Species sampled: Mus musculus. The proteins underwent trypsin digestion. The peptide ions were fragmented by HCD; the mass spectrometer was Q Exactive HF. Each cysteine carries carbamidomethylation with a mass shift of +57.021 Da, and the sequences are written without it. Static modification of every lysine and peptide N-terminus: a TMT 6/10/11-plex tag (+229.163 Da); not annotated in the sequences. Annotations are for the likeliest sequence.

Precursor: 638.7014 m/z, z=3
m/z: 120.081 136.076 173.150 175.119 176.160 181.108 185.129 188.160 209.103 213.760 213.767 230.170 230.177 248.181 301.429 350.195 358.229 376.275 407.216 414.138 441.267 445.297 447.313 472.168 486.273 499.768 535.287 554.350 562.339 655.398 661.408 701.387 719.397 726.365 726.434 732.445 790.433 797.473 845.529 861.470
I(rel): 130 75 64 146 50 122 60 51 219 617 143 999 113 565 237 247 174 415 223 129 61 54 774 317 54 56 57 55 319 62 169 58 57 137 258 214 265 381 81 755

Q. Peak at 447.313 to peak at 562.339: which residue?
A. Observed 115.026, residue mass 115.027, matched to aspartate (D).

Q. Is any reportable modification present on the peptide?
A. Yes, it carries oxidation on M2.

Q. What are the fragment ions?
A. 376.28 y1 +K; 447.31 y2 +A; 562.34 y3 +D; 661.41 y4 +V; 732.45 y5 +A; 845.53 y6 +L; 358.23 b1 +Q; 719.40 b4 +M[Oxidation]LT; 790.43 b5 +A; 861.47 b6 +A; 499.77 b7(2+) +H; 535.29 b8(2+) +A; 441.27 b2-CH4SO; 554.35 b3-CH4SO; 655.40 b4-CH4SO; 701.39 b4-H2O; 726.43 b5-CH4SO; 797.47 b6-CH4SO; 230.17 tag ion

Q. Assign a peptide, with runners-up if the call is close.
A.
1. QM[Oxidation]LTAAHALAVDAK, probability 0.99

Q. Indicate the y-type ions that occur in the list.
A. y1, y2, y3, y4, y5 and y6.

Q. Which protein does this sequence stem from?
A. Focal adhesion kinase 1 (Ptk2, P34152), residues 1019 to 1032.

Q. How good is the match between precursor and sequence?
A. The mass error is +0.7 ppm, as the calculated m/z is 638.7009.